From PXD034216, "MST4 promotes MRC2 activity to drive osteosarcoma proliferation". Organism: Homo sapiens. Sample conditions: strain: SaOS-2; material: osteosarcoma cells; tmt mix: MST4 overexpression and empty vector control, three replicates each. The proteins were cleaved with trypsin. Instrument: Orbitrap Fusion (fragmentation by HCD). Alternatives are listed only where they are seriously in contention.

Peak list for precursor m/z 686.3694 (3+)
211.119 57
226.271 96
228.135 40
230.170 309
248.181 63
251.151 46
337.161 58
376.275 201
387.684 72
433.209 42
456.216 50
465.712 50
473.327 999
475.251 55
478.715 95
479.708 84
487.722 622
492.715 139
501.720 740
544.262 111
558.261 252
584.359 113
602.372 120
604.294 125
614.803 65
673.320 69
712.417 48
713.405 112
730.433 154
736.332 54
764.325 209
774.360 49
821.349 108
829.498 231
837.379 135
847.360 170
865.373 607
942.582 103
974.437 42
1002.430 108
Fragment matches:
  376.275 y1
  473.327 y2
  602.372 y3
  730.433 y4
  829.498 y5
  942.582 y6
  475.251 b2
  604.294 b3
  764.325 b4
  865.373 b5
  1002.430 b6
  501.720 b6++
  558.261 b7++
  614.803 b8++
  584.359 y3-H2O
  712.417 y4-H2O
  713.405 y4-NH3
  847.360 b5-H2O
  492.715 b6-H2O++
  736.332 a4
  837.379 a5
  974.437 a6
  228.135 VQ internal
  251.151 HL internal
  230.170 whole tag
Interpretation: (+229.16)-MNEC(+57.02)THLIVQEPK(+229.16) (0.99)
Elemental formula: C83[13C]8H151N21[15N]2O26S2
Calculated mass: 2056.0851 Da
Precursor error: +0.6 ppm
Intensity explained: 76%
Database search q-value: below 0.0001
Protein's organism: Homo sapiens
Measured neutral mass: 2056.086 Da